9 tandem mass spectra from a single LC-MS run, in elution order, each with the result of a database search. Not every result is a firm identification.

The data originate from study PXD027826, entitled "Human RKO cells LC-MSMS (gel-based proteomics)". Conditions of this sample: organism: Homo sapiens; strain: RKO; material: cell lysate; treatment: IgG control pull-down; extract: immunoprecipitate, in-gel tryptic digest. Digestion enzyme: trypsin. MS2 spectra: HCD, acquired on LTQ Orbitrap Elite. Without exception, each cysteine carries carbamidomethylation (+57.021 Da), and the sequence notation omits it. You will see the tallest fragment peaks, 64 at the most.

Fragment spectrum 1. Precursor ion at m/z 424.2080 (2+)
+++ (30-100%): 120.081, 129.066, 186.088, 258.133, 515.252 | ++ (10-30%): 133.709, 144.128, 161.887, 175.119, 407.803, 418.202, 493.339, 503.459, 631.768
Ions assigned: 120.081 = F immonium, 515.252 = y5, 258.133 = y5(2+), 186.088 = b3, 129.066 = b2, 418.202 = y4, 175.119 = y1
Interpretation: AGGFPGADR, probability 99%
Precursor mass error: +3.6 ppm
Measured neutral mass: 846.401 Da

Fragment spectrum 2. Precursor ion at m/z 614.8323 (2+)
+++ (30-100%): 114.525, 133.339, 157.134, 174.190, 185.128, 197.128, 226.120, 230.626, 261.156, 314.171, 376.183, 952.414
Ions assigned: 157.134 = a2, 185.128 = b2, 314.171 = b3, 261.156 = y2, 376.183 = y3
Interpretation: LAELQQVADNK, probability 90%
Precursor mass error: +3.4 ppm
Measured neutral mass: 1227.650 Da

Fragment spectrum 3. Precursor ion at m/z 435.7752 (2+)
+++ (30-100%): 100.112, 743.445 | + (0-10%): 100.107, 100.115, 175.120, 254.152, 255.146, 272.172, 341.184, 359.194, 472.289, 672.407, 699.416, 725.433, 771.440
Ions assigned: 472.289 = y4, 175.120 = y1
Interpretation: VISVSPLR, probability 85%; VISVSLPR, probability 5%
Precursor mass error: +2.7 ppm
Measured neutral mass: 869.536 Da

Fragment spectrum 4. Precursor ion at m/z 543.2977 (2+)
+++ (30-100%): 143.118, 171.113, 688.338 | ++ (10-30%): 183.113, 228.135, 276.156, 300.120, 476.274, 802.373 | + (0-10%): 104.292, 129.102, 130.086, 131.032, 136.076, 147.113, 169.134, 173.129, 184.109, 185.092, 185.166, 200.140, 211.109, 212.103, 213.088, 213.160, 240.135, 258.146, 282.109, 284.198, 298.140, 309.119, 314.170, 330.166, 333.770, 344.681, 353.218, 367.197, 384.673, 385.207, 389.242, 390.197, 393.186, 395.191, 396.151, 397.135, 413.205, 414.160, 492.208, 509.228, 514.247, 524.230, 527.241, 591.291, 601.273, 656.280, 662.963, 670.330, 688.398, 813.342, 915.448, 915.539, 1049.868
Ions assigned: 143.118 = a2, 171.113 = b2, 300.120 = int PDS, 228.135 = int LN, 476.274 = y4, 276.156 = y2, 344.681 = y6(2+), 213.088 = int PD, 147.113 = y1, 284.198 = b3, 258.146 = y2-H2O, 200.140 = int LN-CO, 185.166 = int VL-CO, 282.109 = int PDS-H2O, 389.242 = y3, 413.205 = int PDSL, 129.102 = y1-H2O, 213.160 = int VL, 212.103 = int NP, 414.160 = int NPDS, 393.186 = y7-NH3(2+), 130.086 = y1-NH3, 185.092 = int PD-CO, 330.166 = int SLE, 184.109 = int NP-CO
Interpretation: AVLNPDSLEK, probability 99%
Precursor mass error: +4.1 ppm
Measured neutral mass: 1084.581 Da

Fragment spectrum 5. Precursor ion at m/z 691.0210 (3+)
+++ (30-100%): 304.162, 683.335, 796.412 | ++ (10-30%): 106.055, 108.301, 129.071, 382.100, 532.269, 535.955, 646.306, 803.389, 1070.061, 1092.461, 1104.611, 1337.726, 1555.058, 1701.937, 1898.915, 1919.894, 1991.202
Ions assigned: 683.335 = b6, 796.412 = b7, 304.162 = y2, 646.306 = y5, 532.269 = y4
Interpretation: RPVTNDLLASDSGVNIDER, probability 90%
Precursor mass error: +3.4 ppm
Measured neutral mass: 2070.041 Da

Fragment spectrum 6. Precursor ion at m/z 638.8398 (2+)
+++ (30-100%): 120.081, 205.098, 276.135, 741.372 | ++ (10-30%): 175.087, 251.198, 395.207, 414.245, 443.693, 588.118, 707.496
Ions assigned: 741.372 = y7, 276.135 = b3, 205.098 = b2, 120.081 = F immonium, 414.245 = y4
Interpretation: FGAFLPTEPAAR, probability 90%
Precursor mass error: +3.0 ppm
Measured neutral mass: 1275.665 Da

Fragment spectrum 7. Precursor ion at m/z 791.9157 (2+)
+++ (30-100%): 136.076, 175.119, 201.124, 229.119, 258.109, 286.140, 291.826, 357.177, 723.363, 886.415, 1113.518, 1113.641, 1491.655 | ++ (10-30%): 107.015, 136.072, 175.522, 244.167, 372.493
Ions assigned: 136.076 = Y immonium, 286.140 = b3, 357.177 = b4, 175.119 = y1, 229.119 = b2, 201.124 = a2, 258.109 = int EGA
Interpretation: VEGAINLYGTNIYR, probability 90%
Precursor mass error: +1.1 ppm
Measured neutral mass: 1581.817 Da

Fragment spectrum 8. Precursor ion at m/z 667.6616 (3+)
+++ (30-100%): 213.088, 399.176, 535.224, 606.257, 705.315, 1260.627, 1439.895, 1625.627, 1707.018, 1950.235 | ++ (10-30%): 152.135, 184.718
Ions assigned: 213.088 = int PD, 606.257 = y5, 399.176 = b4, 705.315 = y6, 535.224 = y4
Interpretation: GFGHICISVPDIVAACER, probability 60%
Measured neutral mass: 1999.963 Da

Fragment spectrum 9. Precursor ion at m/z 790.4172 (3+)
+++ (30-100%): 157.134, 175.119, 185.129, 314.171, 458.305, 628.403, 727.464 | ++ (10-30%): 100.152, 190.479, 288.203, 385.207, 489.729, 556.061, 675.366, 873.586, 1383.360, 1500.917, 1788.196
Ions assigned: 628.403 = y6, 157.134 = a2, 185.129 = b2, 314.171 = b3, 175.119 = y1, 458.305 = y4, 727.464 = y7, 385.207 = b4, 288.203 = y2
Interpretation: ALEALTDLTGDNADQNVGIAVLR, probability 90%
Precursor mass error: +2.7 ppm
Measured neutral mass: 2368.230 Da